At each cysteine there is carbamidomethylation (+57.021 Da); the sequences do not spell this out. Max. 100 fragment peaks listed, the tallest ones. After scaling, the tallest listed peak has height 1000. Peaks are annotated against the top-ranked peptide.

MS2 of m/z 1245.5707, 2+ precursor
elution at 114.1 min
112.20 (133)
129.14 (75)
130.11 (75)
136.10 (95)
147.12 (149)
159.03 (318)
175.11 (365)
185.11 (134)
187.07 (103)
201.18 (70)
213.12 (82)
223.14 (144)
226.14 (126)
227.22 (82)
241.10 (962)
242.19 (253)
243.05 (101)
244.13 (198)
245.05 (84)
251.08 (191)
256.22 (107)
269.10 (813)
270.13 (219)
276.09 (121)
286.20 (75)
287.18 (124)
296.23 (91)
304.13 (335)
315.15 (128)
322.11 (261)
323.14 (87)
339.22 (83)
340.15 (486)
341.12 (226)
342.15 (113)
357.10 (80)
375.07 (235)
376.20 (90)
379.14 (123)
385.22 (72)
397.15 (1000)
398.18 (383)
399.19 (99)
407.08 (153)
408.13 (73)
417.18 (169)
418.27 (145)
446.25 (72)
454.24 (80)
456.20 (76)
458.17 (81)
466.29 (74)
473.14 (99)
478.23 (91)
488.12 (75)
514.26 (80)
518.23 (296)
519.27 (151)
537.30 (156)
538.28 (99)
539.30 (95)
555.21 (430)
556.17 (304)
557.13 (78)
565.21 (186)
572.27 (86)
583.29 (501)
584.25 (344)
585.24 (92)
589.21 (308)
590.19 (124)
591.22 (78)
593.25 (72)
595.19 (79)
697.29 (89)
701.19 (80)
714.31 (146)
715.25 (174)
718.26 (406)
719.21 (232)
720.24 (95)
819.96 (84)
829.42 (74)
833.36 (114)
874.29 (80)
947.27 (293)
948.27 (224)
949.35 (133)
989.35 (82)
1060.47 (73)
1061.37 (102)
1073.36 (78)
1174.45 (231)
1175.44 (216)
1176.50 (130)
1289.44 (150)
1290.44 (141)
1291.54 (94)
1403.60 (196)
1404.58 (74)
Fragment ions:
imm W: 159.03
y1: 175.11
a2: 241.10
b2-H2O: 251.08
b2: 269.10
y2-H2O: 286.20
y2: 304.13
b3-H2O: 322.11
b3: 340.15
b4-H2O: 379.14
b4: 397.15
b4 M+1: 398.18
y3: 417.18
y4: 518.23
a5: 555.21
b5-H2O: 565.21
y5-NH3: 572.27
b5: 583.29
y5: 589.21
y5 M+1: 590.19
b6: 714.31
y6: 718.26
y6 M+1: 719.21
y7: 833.36
b7: 874.29
y8: 947.27
y8 M+1: 948.27
b8: 989.35
y10: 1174.45
y10 M+1: 1175.44
y11: 1289.44
y11 M+1: 1290.44
Sequence: (+26.02)-ELAGWMCDVLDNINDEATIER (prob. 90%)
Theoretical neutral mass: 2489.1203 Da; Share of listed intensity explained: 55%; Bond coverage: 17 of 20; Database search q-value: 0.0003; Residues the ladder does not order: E1-L2, V9-L10, N12-I13

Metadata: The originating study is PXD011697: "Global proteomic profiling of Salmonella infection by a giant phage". The sample under study is from Salmonella phage SPN3US. Sample details: material: cells; medium: M9CA medium with glucose. Protease used: trypsin. The experiment used Orbitrap Fusion Lumos as its mass spectrometer. Fragments were measured at unit resolution, so match them within 0.5 m/z.